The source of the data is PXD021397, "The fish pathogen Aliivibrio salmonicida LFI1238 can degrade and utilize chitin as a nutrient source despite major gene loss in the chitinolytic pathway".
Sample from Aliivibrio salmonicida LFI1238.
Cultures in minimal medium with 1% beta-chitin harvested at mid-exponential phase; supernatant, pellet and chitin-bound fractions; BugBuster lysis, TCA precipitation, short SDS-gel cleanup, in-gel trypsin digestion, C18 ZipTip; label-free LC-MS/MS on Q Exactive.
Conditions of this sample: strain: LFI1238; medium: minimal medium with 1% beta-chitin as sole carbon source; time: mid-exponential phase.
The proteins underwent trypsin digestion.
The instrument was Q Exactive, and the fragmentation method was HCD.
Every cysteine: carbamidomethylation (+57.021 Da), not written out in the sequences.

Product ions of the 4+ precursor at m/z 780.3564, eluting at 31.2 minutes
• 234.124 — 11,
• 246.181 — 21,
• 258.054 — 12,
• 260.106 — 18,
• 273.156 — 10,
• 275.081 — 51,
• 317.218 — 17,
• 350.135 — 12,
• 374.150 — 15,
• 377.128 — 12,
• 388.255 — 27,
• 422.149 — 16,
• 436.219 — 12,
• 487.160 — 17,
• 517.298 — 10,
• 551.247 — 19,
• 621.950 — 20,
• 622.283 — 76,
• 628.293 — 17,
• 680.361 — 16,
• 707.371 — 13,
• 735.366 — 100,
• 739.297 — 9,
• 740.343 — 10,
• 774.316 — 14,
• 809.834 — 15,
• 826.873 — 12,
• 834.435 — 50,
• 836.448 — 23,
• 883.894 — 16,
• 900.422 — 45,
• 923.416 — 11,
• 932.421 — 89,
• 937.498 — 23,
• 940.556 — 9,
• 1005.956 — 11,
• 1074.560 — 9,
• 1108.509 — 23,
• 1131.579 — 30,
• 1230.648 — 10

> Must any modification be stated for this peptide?
Reportable modification: yes; oxidation on M16.

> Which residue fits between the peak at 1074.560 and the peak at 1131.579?
The interval measures 57.019 and matches glycine (G), residue mass 57.021.

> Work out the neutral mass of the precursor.
From (m/z − 1.00728) × 4 we get 3117.396 Da.

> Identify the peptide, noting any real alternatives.
SGKYDAIVCNFPNCDM[Oxidation]VGHTGVYEAAVK (firm)

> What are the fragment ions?
- 246.18: y(2)
- 260.11: int(VC)
- 273.16: b(3)
- 275.08: int(CN)
- 317.22: y(3)
- 350.14: int(YDA)
- 374.15: int(VCN)
- 388.26: y(4)
- 422.15: int(CNF)
- 436.22: b(4)
- 487.16: int(PNCD)
- 517.30: y(5)
- 551.25: b(5)
- 621.95: y(17)^3
- 622.28: b(6)
- 628.29: b(11)^2
- 680.36: y(6)
- 707.37: a(7)
- 735.37: b(7)
- 826.87: y(15)^2
- 834.44: b(8)
- 836.45: y(8)
- 883.89: y(16)^2
- 900.42: y(17)-CH4SO^2
- 923.42: y(17)-H2O^2
- 932.42: y(17)^2
- 937.50: y(9)
- 1005.96: y(18)^2
- 1074.56: y(10)
- 1108.51: b(10)
- 1131.58: y(11)
- 1230.65: y(12)

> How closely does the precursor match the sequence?
Computed m/z 780.3571, giving -0.9 ppm error.

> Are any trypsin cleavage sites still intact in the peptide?
The enzyme failed to cut after K3, giving a count of 1.

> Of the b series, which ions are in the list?
b3, b4, b5, b6, b7, b8, b10 and b11.

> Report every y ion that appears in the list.
y2, y3, y4, y5, y6, y8, y9, y10, y11, y12, y15, y16, y17 and y18.